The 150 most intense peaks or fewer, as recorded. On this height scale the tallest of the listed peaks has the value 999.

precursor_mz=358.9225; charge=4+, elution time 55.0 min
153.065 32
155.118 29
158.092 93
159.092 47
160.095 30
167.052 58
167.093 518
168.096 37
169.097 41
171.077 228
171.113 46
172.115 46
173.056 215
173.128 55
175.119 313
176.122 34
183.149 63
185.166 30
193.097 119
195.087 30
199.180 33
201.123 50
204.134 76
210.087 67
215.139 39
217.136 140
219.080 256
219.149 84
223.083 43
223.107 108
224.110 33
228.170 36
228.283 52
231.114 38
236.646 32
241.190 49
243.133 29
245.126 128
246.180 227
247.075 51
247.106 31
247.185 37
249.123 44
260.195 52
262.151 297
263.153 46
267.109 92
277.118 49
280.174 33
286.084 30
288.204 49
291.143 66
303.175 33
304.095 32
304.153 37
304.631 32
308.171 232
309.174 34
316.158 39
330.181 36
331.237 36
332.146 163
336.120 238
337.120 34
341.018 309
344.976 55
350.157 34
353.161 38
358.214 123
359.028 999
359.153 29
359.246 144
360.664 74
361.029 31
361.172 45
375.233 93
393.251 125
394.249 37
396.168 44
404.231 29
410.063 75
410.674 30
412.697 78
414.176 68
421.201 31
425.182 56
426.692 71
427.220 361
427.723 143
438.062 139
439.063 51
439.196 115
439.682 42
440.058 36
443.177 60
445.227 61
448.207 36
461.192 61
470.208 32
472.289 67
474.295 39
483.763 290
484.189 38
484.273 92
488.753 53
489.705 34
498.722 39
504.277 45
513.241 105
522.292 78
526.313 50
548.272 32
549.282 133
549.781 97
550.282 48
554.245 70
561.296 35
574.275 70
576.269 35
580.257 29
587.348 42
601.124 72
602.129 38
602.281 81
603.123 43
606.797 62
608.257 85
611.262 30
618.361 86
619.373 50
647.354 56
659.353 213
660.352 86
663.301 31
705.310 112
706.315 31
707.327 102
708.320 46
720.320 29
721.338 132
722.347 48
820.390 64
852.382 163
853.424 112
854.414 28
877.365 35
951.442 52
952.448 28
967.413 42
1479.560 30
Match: YGDMLH(cam)HEFVK
Estimated confidence: 0.90
Modified residues: carbamidomethylation on H6 | Elemental formula: C65H93N17O18S | Mass error: +0.3 ppm | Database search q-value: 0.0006 | From protein: Fibroinase (Q6T9Z7) | Protein positions: 79-89 | Taxon: Bombyx mori | Order not fixed by the main ion series: Y1-G2, V10-K11
Peaks accounted for: 246.180 (y2), 393.251 (y3), 522.292 (y4), 659.353 (y5), 330.181 (y5++), 427.220 (y6++), 483.763 (y7++), 549.282 (y8++), 606.797 (y9++), 336.120 (b3), 228.170 (y2-H2O), 193.097 (a2), 304.095 (GDM internal), 396.168 (HEF-H2O internal), 414.176 (HEF internal), 443.177 (H(cam)HE-H2O internal), 461.192 (H(cam)HE internal), 574.275 (LH(cam)HE internal), 576.269 (MLH(cam)H internal), 608.257 (H(cam)HEF internal), 247.185 (y2 iso1), 427.723 (y6++ iso1), 549.781 (y8++ iso1), 550.282 (y8++ iso2), 660.352 (y5 iso1)

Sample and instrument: The sample comes from Bombyx mori. Sample details: material: whole animal; time: egg, freshly laid (white); stage: egg. Digested with trypsin. The mass spectrometer used was Orbitrap Exploris 480, with HCD as the fragmentation method.